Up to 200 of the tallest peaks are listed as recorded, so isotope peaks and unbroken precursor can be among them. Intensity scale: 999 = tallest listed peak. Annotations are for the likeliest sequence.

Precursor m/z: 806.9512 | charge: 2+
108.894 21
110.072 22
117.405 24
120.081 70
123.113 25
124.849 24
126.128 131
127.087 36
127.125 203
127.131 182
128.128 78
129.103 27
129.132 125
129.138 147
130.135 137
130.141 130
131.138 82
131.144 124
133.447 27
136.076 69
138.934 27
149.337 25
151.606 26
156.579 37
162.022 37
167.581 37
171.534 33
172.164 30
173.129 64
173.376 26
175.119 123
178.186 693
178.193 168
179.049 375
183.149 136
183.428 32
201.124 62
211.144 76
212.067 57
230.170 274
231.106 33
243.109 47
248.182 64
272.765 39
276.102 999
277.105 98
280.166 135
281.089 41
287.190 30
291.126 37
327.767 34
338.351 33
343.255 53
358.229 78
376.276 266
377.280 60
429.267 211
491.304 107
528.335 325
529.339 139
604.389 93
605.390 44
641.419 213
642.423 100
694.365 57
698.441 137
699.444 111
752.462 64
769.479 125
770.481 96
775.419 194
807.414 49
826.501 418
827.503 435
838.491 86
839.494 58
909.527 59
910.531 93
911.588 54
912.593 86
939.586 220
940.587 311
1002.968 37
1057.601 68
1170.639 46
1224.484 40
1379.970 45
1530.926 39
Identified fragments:
179.049,y1 +C[Carbamidomethyl]
276.102,y2 +P
358.229,b1 +[TMT6plex]-Q
429.267,b2 +A
528.335,b3 +V
641.419,b4 +L
698.441,b5 +G
769.479,b6 +A
826.501,b7 +G
939.586,b8 +L
911.588,a8
230.170,whole tag
126.128,tag reporter
127.125,tag reporter
127.131,tag reporter
128.128,tag reporter
129.132,tag reporter
129.138,tag reporter
130.135,tag reporter
130.141,tag reporter
131.138,tag reporter
131.144,tag reporter
277.105,y2+i
529.339,b3+i
642.423,b4+i
699.444,b5+i
770.481,b6+i
827.503,b7+i
First choice: [TMT6plex]-QAVLGAGLPISTPC[Carbamidomethyl] (prob. 99%)
Monoisotopic mass: 1611.8857 Da
Bond coverage: 10 of 13
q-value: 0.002
Source protein: Acetyl-CoA acetyltransferase, mitochondrial (ACAT1, P24752)
Position in protein: 106-119
Termini: one end was not made by the enzyme

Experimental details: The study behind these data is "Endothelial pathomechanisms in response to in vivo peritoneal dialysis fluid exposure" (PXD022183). The analysed material came from Homo sapiens. Proteins were cut into peptides with trypsin. Which instrument and fragmentation? Q Exactive and HCD.